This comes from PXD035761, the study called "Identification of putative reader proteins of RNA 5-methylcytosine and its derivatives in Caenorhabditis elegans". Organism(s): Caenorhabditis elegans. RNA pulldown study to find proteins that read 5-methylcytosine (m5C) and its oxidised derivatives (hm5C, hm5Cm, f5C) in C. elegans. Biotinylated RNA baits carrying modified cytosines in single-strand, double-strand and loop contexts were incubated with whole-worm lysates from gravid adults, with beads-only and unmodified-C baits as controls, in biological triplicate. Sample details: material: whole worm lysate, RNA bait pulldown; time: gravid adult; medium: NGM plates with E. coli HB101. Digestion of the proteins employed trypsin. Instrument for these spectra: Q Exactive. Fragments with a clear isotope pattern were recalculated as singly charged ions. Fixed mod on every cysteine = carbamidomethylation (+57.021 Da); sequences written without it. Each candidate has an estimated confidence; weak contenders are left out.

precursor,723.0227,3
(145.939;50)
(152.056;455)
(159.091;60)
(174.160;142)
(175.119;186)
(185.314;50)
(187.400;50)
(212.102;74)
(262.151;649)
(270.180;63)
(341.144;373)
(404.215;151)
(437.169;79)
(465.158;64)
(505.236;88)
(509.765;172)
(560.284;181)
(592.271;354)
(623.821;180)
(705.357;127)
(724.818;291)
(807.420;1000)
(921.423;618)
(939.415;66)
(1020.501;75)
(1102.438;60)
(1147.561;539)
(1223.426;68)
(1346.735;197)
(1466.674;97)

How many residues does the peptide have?
19 residues in total.

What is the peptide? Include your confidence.
#1 HRVWLDPNEVSEISGAN(deam)SR (confidence 0.99)

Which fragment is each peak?
immonium W 159.09
y1 175.12
internal-PN 212.10
y2 262.15
internal-PNE 341.14
b6^2 404.22
y5 505.24
b8^2 509.77
y6 592.27
b10^2 623.82
y7 705.36
b6 807.42
y9 921.42
y10 1020.50
b9 1147.56